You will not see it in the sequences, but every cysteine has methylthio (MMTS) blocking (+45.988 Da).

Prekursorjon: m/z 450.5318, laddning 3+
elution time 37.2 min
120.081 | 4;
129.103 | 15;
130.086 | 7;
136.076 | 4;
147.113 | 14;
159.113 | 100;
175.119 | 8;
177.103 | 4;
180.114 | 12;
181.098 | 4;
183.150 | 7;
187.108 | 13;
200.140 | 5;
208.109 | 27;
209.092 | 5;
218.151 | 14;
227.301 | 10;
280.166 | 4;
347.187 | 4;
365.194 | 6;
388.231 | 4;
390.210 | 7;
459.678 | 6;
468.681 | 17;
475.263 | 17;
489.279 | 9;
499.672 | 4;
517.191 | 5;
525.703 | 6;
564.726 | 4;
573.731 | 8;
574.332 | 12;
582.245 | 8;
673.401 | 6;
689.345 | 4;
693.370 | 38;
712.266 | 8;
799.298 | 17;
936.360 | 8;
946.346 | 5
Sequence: SVLNHSCSEEAK
ID confidence: 99%
Mods: only the fixed ones
Formula: C53H88N16O21S2
Calculated mass: 1348.5751 Da
Bond coverage: 7 of 11
Precursor neutral mass: 1348.574 Da
What each peak is: 129.10 (y1-H2O), 130.09 (y1-NH3), 147.11 (y1), 159.11 (a2), 187.11 (b2), 200.14 (y2-H2O), 218.15 (y2), 365.19 (LNH internal), 459.68 (y8-H2O^2+), 468.68 (y8^2+), 517.19 (y9-NH3^2+), 525.70 (y9^2+), 573.73 (y10-NH3^2+), 582.25 (y10^2+), 712.27 (y6), 799.30 (y7), 936.36 (y8)

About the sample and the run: Sample: Arabidopsis thaliana. Sample conditions: strain: Col-0; material: seedlings, 7-day-old; extract: streptavidin pull-down of biotinylated proteins, on-bead trypsin digest. Digestion: trypsin. Acquisition details: instrument Orbitrap Exploris 480, fragmentation HCD.